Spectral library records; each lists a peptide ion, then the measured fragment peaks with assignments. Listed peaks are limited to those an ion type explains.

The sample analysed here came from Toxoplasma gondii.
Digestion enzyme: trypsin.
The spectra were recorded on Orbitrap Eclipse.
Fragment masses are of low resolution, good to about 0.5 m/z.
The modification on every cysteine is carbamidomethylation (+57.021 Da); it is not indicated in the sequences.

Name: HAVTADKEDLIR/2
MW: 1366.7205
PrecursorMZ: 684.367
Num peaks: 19
175.08 22 y1
181.15 25 a2
209.13 100 b2
290.27 34 b3-H2O
308.21 29 b3
401.30 17 y3
462.34 9 b5-H2O
531.07 13 y9(2+)
580.54 14 y10(2+)
675.59 73 prec-H2O(2+)
773.50 30 y6
774.37 11 y6 13C
888.59 20 y7
959.65 19 y8
1060.67 42 y9
1159.74 72 y10
1160.75 38 y10 13C
1230.76 15 y11
1231.78 10 y11 13C
Estimated confidence: almost certain, 99%

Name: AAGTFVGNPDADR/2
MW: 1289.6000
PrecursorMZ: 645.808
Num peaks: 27
115.10 9 a2
120.08 7 imm F
143.04 8 b2
175.11 11 y1
200.03 5 b3
283.22 15 b4-H2O
290.16 4 y2
301.27 12 b4
361.14 14 y3
430.18 9 b5-H2O
448.23 5 b5
458.27 5 y4-H2O
476.40 5 y4
529.28 9 b6-H2O
547.55 4 b6
573.36 32 y5
574.31 12 y5 13C
687.33 14 y6
688.34 4 y6 13C
744.42 100 y7
745.43 33 y7 13C
843.53 55 y8
844.53 20 y8 13C
990.60 34 y9
991.64 17 y9 13C
1091.62 5 y10
1148.69 7 y11
Estimated confidence: almost certain, 99%

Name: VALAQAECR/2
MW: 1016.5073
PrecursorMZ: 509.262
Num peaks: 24
86.03 66 imm L/I
143.11 32 a2
157.15 20 y1-H2O
171.09 52 b2
175.11 23 y1
284.20 21 b3
318.19 6 y2-NH3
335.15 20 y2
355.22 6 b4
464.21 16 y3
535.28 47 y4
536.29 14 y4 13C
645.34 12 y5-H2O
646.33 20 y5-NH3
647.43 7 y5-NH3 13C
663.32 52 y5
664.40 17 y5 13C
717.28 7 y6-NH3
734.39 100 y6
735.40 39 y6 13C
847.56 58 y7
848.54 28 y7 13C
918.55 20 y8
919.55 13 y8 13C
Estimated confidence: almost certain, 99%